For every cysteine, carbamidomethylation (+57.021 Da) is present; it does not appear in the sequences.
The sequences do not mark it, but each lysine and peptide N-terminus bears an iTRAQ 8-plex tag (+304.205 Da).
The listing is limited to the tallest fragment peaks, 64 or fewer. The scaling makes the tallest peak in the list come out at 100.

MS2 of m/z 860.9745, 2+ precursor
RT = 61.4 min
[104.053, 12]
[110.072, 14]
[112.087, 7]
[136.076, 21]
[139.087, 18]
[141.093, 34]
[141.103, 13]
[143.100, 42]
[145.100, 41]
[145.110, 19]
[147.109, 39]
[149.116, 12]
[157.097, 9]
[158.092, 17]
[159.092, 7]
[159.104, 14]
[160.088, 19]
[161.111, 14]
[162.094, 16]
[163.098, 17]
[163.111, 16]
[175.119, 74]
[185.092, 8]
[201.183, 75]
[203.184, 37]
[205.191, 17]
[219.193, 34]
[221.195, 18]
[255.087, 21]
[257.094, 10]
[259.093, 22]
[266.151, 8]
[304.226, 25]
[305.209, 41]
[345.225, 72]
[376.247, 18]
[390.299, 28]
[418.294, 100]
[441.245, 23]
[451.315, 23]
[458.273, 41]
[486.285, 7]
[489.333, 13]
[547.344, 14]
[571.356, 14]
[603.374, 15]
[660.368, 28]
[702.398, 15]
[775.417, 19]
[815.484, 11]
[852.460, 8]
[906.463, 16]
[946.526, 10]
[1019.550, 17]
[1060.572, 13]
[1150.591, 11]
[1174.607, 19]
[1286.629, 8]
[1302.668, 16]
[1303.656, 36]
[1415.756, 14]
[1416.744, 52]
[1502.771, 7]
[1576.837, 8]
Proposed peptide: LENNMLMLPSVR
Certainty: secure, 99%
Molecular formula: C67[13C]7H129N20[15N]O21S2
Mass error: +1.5 ppm
Share of listed intensity explained: 35%
Backbone bonds with an ion: 9 of 11
Neutral mass: 1719.934 Da
Assignments: y1 at 175.119, y4 at 458.273, y5 at 571.356, y6 at 702.398, y7 at 815.484, y8 at 946.526, y9 at 1060.572, y10 at 1174.607, y11 at 1303.656, b1 at 418.294, b2 at 547.344, b4 at 775.417, b5 at 906.463, b6 at 1019.550, b7 at 1150.591, y1-17 at 158.092, y4-17 at 441.245, y11-17 at 1286.629, a1 at 390.299, precursor-17^2 at 852.460, imm(M) at 104.053, imm(R-17) at 112.087

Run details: Origin (species): Homo sapiens. Experimental condition: material: uterosacral ligament connective tissue. Digestion protease: trypsin. The peptides were measured on Q Exactive.